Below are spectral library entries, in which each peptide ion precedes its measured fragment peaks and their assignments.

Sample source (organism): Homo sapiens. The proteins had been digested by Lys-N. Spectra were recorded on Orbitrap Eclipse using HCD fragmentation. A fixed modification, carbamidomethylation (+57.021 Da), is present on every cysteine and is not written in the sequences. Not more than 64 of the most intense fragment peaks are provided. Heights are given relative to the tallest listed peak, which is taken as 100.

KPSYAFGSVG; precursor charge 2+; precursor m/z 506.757
120.08 | 41 <imm(F)>
123.98 | 6
129.10 | 85
136.08 | 12 <imm(Y)>
153.10 | 7
167.12 | 8
168.10 | 11
169.98 | 6
175.11 | 16 <y2>
195.09 | 7
212.10 | 6
216.13 | 11
224.22 | 6
225.10 | 11
229.02 | 14
237.13 | 10
244.13 | 10 <y3-H2O>
261.97 | 11
299.51 | 6
307.98 | 8
348.16 | 44
356.68 | 8
391.68 | 19
397.20 | 8
398.69 | 26
411.22 | 7
419.20 | 8
419.73 | 9
442.21 | 8
446.72 | 17
447.22 | 23
455.73 | 100
469.71 | 10
488.73 | 8
497.25 | 13
497.74 | 29
547.29 | 26 <b5>
558.26 | 20
575.29 | 12
634.32 | 10
659.31 | 26
694.35 | 14 <b6>
695.32 | 40
712.34 | 18
751.38 | 24 <b7>
764.34 | 8
782.35 | 54
796.36 | 15
799.39 | 22
810.42 | 8 <a8>
820.40 | 48 <b8-H2O>
838.41 | 65 <b8>
883.39 | 32
884.41 | 16 <y9>
910.45 | 19
Certainty: almost certain, 99%

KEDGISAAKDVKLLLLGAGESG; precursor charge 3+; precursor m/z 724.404
120.08 | 16
129.10 | 98
136.08 | 19
145.06 | 12 <y2-H2O>
159.08 | 13 <int(SA)>
159.09 | 20
163.07 | 100 <y2>
187.07 | 34 <int(GE)>
199.07 | 15
199.18 | 22 <int(LL-CO)>
227.18 | 23 <int(LL)>
229.02 | 36
240.13 | 19 <b2-H2O>
256.09 | 12
274.10 | 29 <y3-H2O>
315.13 | 14 <int(GAGE)>
331.12 | 19 <y4-H2O>
373.17 | 14 <b3>
402.16 | 14 <y5-H2O>
459.19 | 8 <y6-H2O>
477.19 | 10 <y6>
508.26 | 14 <b10++>
543.28 | 17 <b5>
556.33 | 9
558.29 | 8
590.28 | 12 <y7>
599.03 | 10
621.84 | 16 <b12++>
630.32 | 12 <b6>
658.66 | 13
670.38 | 12
678.38 | 29 <b13++>
701.35 | 16 <b7>
703.35 | 8 <y8>
704.87 | 8
718.40 | 15 <parent-H2O+++>
720.93 | 11
721.42 | 14
734.92 | 33 <b14++>
763.43 | 18
772.39 | 18 <b8>
777.46 | 10
782.46 | 9 <b15-H2O++>
791.47 | 31 <b15++>
791.96 | 41 <b15++ isotope>
798.95 | 13
819.98 | 14
827.46 | 12
848.01 | 37 <b16++>
855.49 | 14
876.50 | 12 <b17++>
877.02 | 18
884.00 | 12
884.51 | 16
900.48 | 16 <b9>
912.03 | 30 <b18++>
912.55 | 23
940.55 | 25 <b19++>
949.01 | 14 <y20-NH3++>
1005.08 | 21 <b20++>
1005.57 | 34
1015.52 | 8 <b10>
1023.02 | 11
1114.57 | 9 <b11>
Certainty: almost certain, 99%

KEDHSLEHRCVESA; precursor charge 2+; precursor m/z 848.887
129.10 | 22
140.96 | 16
229.04 | 44
307.68 | 14
333.36 | 15
373.17 | 16 <b3>
510.23 | 17 <b4>
524.33 | 16
574.77 | 17
662.80 | 52 <y11++>
682.33 | 30
696.32 | 21 <b11++>
720.31 | 56 <y12++>
734.78 | 18
760.85 | 60 <b12++>
804.36 | 19 <b13++>
813.36 | 34
831.37 | 29
839.39 | 32 <b7>
839.88 | 100 <parent-H2O++>
858.39 | 53 <y7>
941.06 | 17
987.44 | 24 <y8>
1100.50 | 27 <y9>
1187.55 | 49 <y10>
1324.61 | 44 <y11>
1510.26 | 16
Certainty: almost certain, 99%